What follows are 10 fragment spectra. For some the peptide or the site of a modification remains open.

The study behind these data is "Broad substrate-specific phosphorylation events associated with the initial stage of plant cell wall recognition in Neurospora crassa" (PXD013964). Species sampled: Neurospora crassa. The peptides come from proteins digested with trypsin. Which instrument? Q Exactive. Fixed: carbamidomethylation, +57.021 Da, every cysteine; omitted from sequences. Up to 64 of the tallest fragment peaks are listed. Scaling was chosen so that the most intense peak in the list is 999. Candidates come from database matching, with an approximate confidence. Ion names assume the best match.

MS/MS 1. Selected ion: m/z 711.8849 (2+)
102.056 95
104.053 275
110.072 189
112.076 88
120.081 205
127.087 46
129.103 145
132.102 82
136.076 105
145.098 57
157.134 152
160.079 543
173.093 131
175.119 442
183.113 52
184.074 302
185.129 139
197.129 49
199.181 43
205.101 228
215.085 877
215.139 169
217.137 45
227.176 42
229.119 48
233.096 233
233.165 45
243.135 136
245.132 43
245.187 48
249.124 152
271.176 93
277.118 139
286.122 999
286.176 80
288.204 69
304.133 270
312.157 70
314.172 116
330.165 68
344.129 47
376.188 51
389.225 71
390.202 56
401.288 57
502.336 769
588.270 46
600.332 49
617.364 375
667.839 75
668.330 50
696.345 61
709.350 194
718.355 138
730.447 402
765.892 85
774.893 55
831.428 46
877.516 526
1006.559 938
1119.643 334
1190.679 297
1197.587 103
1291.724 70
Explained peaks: no ion series assigned
Possible peptides: unknown

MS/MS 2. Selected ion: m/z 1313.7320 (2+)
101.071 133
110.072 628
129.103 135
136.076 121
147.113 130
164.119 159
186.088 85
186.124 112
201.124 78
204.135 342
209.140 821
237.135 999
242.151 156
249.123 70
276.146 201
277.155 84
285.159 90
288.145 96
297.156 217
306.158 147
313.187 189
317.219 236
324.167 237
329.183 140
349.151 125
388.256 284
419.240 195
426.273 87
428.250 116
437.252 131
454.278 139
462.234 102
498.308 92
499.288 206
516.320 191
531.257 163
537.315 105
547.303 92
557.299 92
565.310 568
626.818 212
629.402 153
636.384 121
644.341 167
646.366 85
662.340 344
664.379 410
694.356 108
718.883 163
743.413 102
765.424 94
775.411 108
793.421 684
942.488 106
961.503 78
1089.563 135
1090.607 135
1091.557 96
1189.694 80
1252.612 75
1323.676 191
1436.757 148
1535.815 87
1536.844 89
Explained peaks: 147.11 (y1) | 204.14 (y2) | 317.22 (y3) | 388.26 (y4) | 516.32 (y5) | 629.40 (y6) | 1189.69 (y11) | 237.14 (b2) | 324.17 (b3) | 437.25 (b4) | 565.31 (b5) | 664.38 (b6) | 793.42 (b7) | 961.50 (b9) | 1089.56 (b10) | 1323.68 (b12) | 662.34 (b12++) | 1436.76 (b13) | 718.88 (b13++) | 1535.82 (b14) | 942.49 (b17++) | 129.10 (y1-H2O) | 186.12 (y2-H2O) | 499.29 (y5-NH3) | 306.16 (b3-H2O) | 419.24 (b4-H2O) | 547.30 (b5-H2O) | 646.37 (b6-H2O) | 775.41 (b7-H2O) | 209.14 (a2) | 537.32 (a5) | 636.38 (a6) | 765.42 (a7) | 186.09 (GQ internal) | 201.12 (SL internal) | 242.15 (LQ internal) | 277.16 (YL internal) | 297.16 (PAQ internal) | 313.19 (IQA internal) | 329.18 (SLQ internal) | 349.15 (GQY internal) | 426.27 (LIQA internal) | 428.25 (VSLQ internal) | 462.23 (GQYL internal) | 531.26 (PAQYA internal) | 644.34 (PAQYAI internal) | 101.07 (Q immonium) | 110.07 (H immonium) | 136.08 (Y immonium)
Possible peptides:
  HVSLQVEPAQYAIVGQYLIQAIGK as its M+1 isotope, high

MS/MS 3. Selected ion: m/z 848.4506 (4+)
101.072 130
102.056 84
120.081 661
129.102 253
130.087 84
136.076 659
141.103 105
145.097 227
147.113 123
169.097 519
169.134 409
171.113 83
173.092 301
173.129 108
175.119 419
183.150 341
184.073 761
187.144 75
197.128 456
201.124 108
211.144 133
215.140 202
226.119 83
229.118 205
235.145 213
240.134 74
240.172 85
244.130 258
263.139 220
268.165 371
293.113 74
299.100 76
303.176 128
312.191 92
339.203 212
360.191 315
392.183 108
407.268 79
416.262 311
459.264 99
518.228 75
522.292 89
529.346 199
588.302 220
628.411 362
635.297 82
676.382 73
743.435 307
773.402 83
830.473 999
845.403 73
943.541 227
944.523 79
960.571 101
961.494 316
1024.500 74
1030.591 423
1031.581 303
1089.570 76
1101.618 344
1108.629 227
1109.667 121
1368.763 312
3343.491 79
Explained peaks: 175.12 (y1) | 303.18 (y2) | 416.26 (y3) | 529.35 (y4) | 628.41 (y5) | 743.44 (y6) | 830.47 (y7) | 943.54 (y8) | 1030.59 (y9) | 1101.62 (y10) | 1368.76 (y13) | 173.09 (b2) | 244.13 (b3) | 635.30 (b6) | 961.49 (b9) | 676.38 (y13-NH3++) | 226.12 (b3-H2O) | 518.23 (b5-H2O) | 845.40 (b8-NH3) | 145.10 (a2) | 141.10 (PA-CO internal) | 169.10 (PA internal) | 171.11 (AV internal) | 173.13 (SL-CO internal) | 183.15 (LP-CO internal) | 201.12 (SL internal) | 211.14 (LP internal) | 229.12 (EV internal) | 268.17 (PAV internal) | 293.11 (YE internal) | 339.20 (PAVA internal) | 392.18 (YEV internal) | 101.07 (Q immonium) | 102.06 (E immonium) | 120.08 (F immonium) | 136.08 (Y immonium)
Possible peptides:
  TAAYEVLNVFVQNAANDSLPAVASLSDVILQR as its M+2 isotope, medium
  TAAYEVLNVFVQN[+0.9840]AANDSLPAVASLSDVILQR as its M+1 isotope, very low
  TAAYEVLNVFVQNAAN[+0.9840]DSLPAVASLSDVILQR as its M+1 isotope, very low

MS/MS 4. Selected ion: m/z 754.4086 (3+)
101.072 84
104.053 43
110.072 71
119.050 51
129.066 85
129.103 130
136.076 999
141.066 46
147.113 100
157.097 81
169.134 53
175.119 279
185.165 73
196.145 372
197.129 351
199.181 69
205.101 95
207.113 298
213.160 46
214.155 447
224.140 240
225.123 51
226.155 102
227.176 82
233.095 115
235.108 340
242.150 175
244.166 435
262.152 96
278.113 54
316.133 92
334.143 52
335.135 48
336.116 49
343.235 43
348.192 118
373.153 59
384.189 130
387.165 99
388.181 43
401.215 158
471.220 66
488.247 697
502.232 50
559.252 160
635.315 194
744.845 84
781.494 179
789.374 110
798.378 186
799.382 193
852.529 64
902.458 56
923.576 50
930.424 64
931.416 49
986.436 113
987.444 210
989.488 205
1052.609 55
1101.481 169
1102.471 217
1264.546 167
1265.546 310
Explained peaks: 147.11 (y1) | 244.17 (y2) | 343.24 (y3) | 235.11 (b2) | 348.19 (b3) | 129.10 (y1-H2O) | 226.16 (y2-H2O) | 207.11 (a2) | 110.07 (H immonium) | 136.08 (Y immonium)
Possible peptides:
  YAIVIDHGKVTYAELDEVPK as its M+1 isotope, low

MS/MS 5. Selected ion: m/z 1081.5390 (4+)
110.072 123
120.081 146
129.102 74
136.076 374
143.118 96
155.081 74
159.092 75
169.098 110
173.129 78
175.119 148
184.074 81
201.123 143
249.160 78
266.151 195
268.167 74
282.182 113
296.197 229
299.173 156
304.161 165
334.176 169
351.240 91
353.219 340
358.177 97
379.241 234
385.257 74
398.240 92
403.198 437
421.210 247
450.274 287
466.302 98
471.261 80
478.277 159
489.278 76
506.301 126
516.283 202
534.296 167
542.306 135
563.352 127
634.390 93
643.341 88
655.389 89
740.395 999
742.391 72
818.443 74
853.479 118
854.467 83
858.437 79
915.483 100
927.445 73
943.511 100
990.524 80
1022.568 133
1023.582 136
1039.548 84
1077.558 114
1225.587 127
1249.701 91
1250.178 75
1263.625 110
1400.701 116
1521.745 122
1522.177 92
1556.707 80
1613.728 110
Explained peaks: 175.12 (y1) | 304.16 (y2) | 643.34 (y5) | 740.40 (y6) | 853.48 (y7) | 990.52 (y8) | 1077.56 (y9) | 1263.63 (y10) | 1400.70 (y11) | 1556.71 (y25++) | 1225.59 (y31+++) | 201.12 (b2) | 534.30 (b5) | 296.20 (b3-H2O) | 516.28 (b5-H2O) | 173.13 (a2) | 266.15 (PPA internal) | 268.17 (GIP internal) | 282.18 (PAL internal) | 334.18 (LYG internal) | 353.22 (PALA internal) | 421.21 (SLYG internal) | 466.30 (PALAL internal) | 563.35 (PPALAL internal) | 110.07 (H immonium) | 136.08 (Y immonium) | 159.09 (W immonium)
Possible peptides:
  ISLYGIPPALALAGYNAYTLYNEHWEHWSHLPPLEER as its M+2 isotope, low
  ISLYGIPPALALAGYNAYTLYN[+0.9840]EHWEHWSHLPPLEER as its M+1 isotope, very low
  ISLYGIPPALALAGYN[+0.9840]AYTLYNEHWEHWSHLPPLEER as its M+1 isotope, very low

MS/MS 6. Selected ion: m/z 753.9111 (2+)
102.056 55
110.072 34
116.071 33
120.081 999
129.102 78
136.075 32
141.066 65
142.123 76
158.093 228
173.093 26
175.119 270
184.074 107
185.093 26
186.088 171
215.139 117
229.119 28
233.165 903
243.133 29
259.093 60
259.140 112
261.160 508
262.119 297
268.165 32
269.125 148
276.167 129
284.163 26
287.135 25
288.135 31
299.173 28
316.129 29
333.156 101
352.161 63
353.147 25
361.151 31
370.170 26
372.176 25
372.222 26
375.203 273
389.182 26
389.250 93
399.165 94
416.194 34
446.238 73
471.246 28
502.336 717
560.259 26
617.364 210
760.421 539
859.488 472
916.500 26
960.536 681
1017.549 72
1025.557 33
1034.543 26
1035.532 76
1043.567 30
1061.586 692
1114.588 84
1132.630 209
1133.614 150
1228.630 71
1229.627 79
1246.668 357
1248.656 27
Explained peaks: 175.12 (y1) | 276.17 (y2) | 389.25 (y3) | 502.34 (y4) | 617.36 (y5) | 760.42 (y6) | 859.49 (y7) | 960.54 (y8) | 1061.59 (y9) | 1132.63 (y10) | 1246.67 (y11) | 261.16 (b2) | 375.20 (b3) | 446.24 (b4) | 158.09 (y1-NH3) | 259.14 (y2-NH3) | 372.22 (y3-NH3) | 1043.57 (y9-H2O) | 233.17 (a2) | 173.09 (AT internal) | 186.09 (NA internal) | 215.14 (IT internal) | 229.12 (DL internal) | 243.13 (VE[+14.0157] internal) | 259.09 (E[+14.0157]D internal) | 262.12 (FN internal) | 269.13 (NAT-H2O internal) | 287.14 (NAT internal) | 333.16 (FNA internal) | 372.18 (E[+14.0157]DL internal) | 471.25 (VE[+14.0157]DL internal) | 120.08 (F immonium)
Possible peptides:
  LFNATTVE[+14.0157]DLITR, fairly high

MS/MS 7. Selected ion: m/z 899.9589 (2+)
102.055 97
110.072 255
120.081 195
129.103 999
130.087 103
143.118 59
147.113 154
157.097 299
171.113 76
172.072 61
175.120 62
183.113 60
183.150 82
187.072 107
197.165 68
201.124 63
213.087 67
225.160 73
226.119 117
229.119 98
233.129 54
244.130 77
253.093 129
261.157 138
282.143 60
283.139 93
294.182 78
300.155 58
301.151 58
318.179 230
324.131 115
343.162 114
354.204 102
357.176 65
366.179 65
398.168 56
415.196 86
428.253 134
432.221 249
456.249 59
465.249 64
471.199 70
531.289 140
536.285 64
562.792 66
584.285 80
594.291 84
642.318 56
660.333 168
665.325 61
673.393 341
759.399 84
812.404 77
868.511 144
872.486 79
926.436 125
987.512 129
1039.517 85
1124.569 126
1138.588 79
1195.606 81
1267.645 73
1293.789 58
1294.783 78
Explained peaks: 147.11 (y1) | 261.16 (y2) | 318.18 (y3) | 432.22 (y4) | 531.29 (y5) | 660.33 (y6) | 759.40 (y7) | 872.49 (y8) | 987.51 (y9) | 1124.57 (y10) | 562.79 (y10++) | 1195.61 (y11) | 157.10 (b2) | 343.16 (b4) | 456.25 (b5) | 926.44 (b9) | 1039.52 (b10) | 1138.59 (b11) | 1267.65 (b12) | 130.09 (y1-NH3) | 244.13 (y2-NH3) | 301.15 (y3-NH3) | 415.20 (y4-NH3) | 642.32 (y6-H2O) | 812.40 (y15-H2O++) | 129.10 (a2) | 428.25 (a5) | 143.12 (GL-CO internal) | 171.11 (GL internal) | 172.07 (NG internal) | 187.07 (EG internal) | 201.12 (VE-CO internal) | 229.12 (VE internal) | 253.09 (HD internal) | 282.14 (EGL-H2O internal) | 300.16 (EGL internal) | 324.13 (AHD internal) | 366.18 (HDL internal) | 465.25 (HDLV internal) | 471.20 (FAHD internal) | 102.06 (E immonium) | 110.07 (H immonium) | 120.08 (F immonium)
Possible peptides:
  GVEGLFAHDLVEVNGNK as its M+1 isotope, high

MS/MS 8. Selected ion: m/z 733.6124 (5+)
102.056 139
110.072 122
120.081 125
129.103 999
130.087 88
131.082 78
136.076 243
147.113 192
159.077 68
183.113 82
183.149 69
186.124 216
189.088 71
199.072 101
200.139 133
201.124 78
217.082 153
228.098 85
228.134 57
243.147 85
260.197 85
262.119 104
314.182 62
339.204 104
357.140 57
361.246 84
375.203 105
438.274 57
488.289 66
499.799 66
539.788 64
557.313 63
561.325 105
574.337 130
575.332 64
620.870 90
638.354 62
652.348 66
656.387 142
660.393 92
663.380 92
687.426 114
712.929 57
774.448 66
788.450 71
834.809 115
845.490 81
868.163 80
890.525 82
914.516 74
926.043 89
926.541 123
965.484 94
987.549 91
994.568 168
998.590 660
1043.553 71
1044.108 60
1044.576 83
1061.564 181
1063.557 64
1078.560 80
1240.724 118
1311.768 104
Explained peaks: 147.11 (y1) | 260.20 (y2) | 361.25 (y3) | 561.33 (y5) | 660.39 (y6) | 788.45 (y7) | 998.59 (y9) | 499.80 (y9++) | 1240.72 (y12) | 620.87 (y12++) | 1311.77 (y13) | 656.39 (y13++) | 712.93 (y14++) | 890.53 (y18++) | 926.04 (y19++) | 994.57 (y20++) | 663.38 (y20+++) | 1044.11 (y21++) | 834.81 (y26+++) | 200.14 (b2) | 574.34 (b5) | 687.43 (b6) | 774.45 (b7) | 845.49 (b8) | 1061.56 (b10) | 129.10 (y1-H2O) | 130.09 (y1-NH3) | 183.11 (b2-NH3) | 557.31 (b5-NH3) | 914.52 (b9-H2O) | 1043.55 (b10-H2O) | 131.08 (SA-CO internal) | 159.08 (SA internal) | 186.12 (GK internal) | 189.09 (SE-CO internal) | 199.07 (SE-H2O internal) | 201.12 (LS internal) | 217.08 (SE internal) | 228.13 (NL internal) | 243.15 (GGK internal) | 262.12 (FN internal) | 314.18 (AGGK internal) | 339.20 (PIQ internal) | 375.20 (FNL internal) | 438.27 (PIQV internal) | 488.29 (FNLL internal) | 638.35 (PIQVAE internal) | 102.06 (E immonium) | 110.07 (H immonium) | 120.08 (F immonium) | 926.54 (y19++ isotope)
Possible peptides:
  AKFNLLSASEVSGTGLVHAGANLLAGGKPIQVAETLK as its M+2 isotope, high

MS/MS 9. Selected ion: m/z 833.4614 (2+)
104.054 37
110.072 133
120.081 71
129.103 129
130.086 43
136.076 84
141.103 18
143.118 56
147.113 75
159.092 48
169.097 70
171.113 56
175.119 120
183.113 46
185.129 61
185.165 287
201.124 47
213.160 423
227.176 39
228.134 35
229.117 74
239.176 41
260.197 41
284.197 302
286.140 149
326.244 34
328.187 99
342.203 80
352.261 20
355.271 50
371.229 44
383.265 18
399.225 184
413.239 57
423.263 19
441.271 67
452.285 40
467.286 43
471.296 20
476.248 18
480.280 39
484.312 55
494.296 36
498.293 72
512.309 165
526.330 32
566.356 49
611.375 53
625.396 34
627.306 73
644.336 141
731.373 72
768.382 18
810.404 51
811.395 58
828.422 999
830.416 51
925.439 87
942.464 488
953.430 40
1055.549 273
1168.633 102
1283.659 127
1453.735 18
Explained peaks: 175.12 (y1) | 476.25 (y4) | 644.34 (y6) | 731.37 (y7) | 828.42 (y8) | 942.46 (y9) | 1055.55 (y10) | 1168.63 (y11) | 1283.66 (y12) | 213.16 (b2) | 284.20 (b3) | 383.27 (b4) | 498.29 (b5) | 611.38 (b6) | 627.31 (y6-NH3) | 810.40 (y8-H2O) | 811.40 (y8-NH3) | 925.44 (y9-NH3) | 480.28 (b5-H2O) | 185.17 (a2) | 355.27 (a4) | 141.10 (PA-CO internal) | 143.12 (AV-CO internal) | 169.10 (PA internal) | 171.11 (AV internal) | 185.13 (LA internal) | 201.12 (DL-CO internal) | 227.18 (LL internal) | 228.13 (LN internal) | 229.12 (DL internal) | 286.14 (AVD internal) | 328.19 (VDL internal) | 342.20 (DLL internal) | 399.23 (LAVD internal) | 441.27 (VDLL internal)
Possible peptides:
  VLAVDLLNPSPASE[+14.0157]AR, fairly high

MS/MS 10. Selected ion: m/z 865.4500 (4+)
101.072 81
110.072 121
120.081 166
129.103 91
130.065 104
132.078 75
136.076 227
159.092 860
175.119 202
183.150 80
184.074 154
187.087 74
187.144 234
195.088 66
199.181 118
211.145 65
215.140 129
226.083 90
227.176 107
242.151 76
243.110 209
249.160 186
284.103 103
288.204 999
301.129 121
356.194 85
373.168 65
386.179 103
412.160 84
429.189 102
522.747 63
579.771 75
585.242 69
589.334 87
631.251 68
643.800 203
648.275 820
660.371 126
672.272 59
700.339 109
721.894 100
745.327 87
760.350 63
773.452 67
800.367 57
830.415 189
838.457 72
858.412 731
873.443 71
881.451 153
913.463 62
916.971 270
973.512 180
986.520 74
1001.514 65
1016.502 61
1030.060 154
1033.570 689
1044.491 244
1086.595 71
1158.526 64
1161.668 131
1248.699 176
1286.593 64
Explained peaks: 175.12 (y1) | 288.20 (y2) | 589.33 (y5) | 660.37 (y6) | 773.45 (y7) | 1033.57 (y9) | 1161.67 (y10) | 1248.70 (y11) | 721.89 (y13++) | 881.45 (y16++) | 916.97 (y17++) | 973.51 (y18++) | 1030.06 (y19++) | 1086.60 (y20++) | 386.18 (b3) | 648.28 (b5) | 745.33 (b6) | 373.17 (b6++) | 858.41 (b7) | 1044.49 (b8) | 522.75 (b8++) | 1158.53 (b9) | 579.77 (b9++) | 1286.59 (b10) | 643.80 (b10++) | 700.34 (b11++) | 631.25 (b5-NH3) | 830.42 (a7) | 1016.50 (a8) | 183.15 (PL-CO internal) | 195.09 (GH internal) | 199.18 (LL-CO internal) | 211.15 (PL internal) | 227.18 (LL internal) | 242.15 (QL internal) | 243.11 (NQ internal) | 301.13 (WN internal) | 356.19 (NQL internal) | 429.19 (WNQ internal) | 101.07 (Q immonium) | 110.07 (H immonium) | 120.08 (F immonium) | 136.08 (Y immonium) | 159.09 (W immonium)
Possible peptides:
  RNDFDPLWNQLLIAGFDGHSKPYLASVDLR as its M+1 isotope, high